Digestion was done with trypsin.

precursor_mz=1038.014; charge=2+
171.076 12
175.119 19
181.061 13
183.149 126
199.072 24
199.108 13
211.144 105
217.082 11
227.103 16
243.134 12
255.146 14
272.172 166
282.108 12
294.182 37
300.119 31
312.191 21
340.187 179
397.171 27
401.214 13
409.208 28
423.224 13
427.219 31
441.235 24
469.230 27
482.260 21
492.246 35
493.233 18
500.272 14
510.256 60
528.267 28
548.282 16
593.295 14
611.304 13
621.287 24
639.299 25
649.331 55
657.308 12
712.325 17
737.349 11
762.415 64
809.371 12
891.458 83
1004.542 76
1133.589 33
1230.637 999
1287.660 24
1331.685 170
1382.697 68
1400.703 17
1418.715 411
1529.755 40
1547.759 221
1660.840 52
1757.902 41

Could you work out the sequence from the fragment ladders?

Precursor neutral mass is 2074.013 Da (m/z 1038.014, charge state 2+).

y ladder, starting at 19.018 for water plus a proton, read from the C-terminus:
y1 175.119: +156.101 = R
y2 272.172: +97.053 = P
y3 401.214: +129.042 = E
y4 548.282: +147.068 = F
y5 649.331: +101.049 = T
y6 762.415: +113.084 = L/I
y7 891.458: +129.043 = E
y8 1004.542: +113.084 = L/I
y9 1133.589: +129.047 = E
y10 1230.637: +97.048 = P
y11 1331.685: +101.048 = T
y12 1418.715: +87.030 = S
y13 1547.759: +129.044 = E
y14 1660.840: +113.081 = L/I
y15 1757.902: +97.062 = P
Last y ion to MH+: 317.12 = perhaps M + W (order unknown)

b ions, from the N-terminus, starting at a proton (1.007):
b2 217.082: +216.075 = perhaps D + T, or E + S (order unknown)
b? 528.267: +311.185 = a stretch that the mass alone does not identify
b? 657.308: +129.041 = E

Between the cleavages of b 217.082 and y 1757.902, by the precursor mass: 101.04 = T

That gives [gap 216.075]TPLESTPELELTFEPR; these steps do not settle the rest. L is written for L/I.

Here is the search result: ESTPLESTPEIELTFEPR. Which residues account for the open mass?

216.075 = ES (calculated 216.075)
Total: 2074.011 Da calculated, 2074.013 Da from the precursor.

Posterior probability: 99%
Fragment annotation:
| m/z | ion |
|---|---|
| 175.119 | y(1) |
| 272.172 | y(2) |
| 401.214 | y(3) |
| 548.282 | y(4) |
| 649.331 | y(5) |
| 762.415 | y(6) |
| 891.458 | y(7) |
| 1004.542 | y(8) |
| 1133.589 | y(9) |
| 1230.637 | y(10) |
| 1331.685 | y(11) |
| 1418.715 | y(12) |
| 1547.759 | y(13) |
| 1660.840 | y(14) |
| 1757.902 | y(15) |
| 217.082 | b(2) |
| 528.267 | b(5) |
| 657.308 | b(6) |
| 255.146 | y(2)-NH3 |
| 1400.703 | y(12)-H2O |
| 1529.755 | y(13)-H2O |
| 199.072 | b(2)-H2O |
| 300.119 | b(3)-H2O |
| 397.171 | b(4)-H2O |
| 510.256 | b(5)-H2O |
| 639.299 | b(6)-H2O |
| 500.272 | a(5) |
| 183.149 | PL-CO internal |
| 199.108 | TP internal |
| 211.144 | PL internal |
| 227.103 | PE internal |
| 243.134 | LE internal |
| 294.182 | TPL-H2O internal |
| 312.191 | TPL internal |
| 340.187 | PLE internal |
| 427.219 | PLES internal |
| 441.235 | TPLE internal |
| 469.230 | PEIE internal |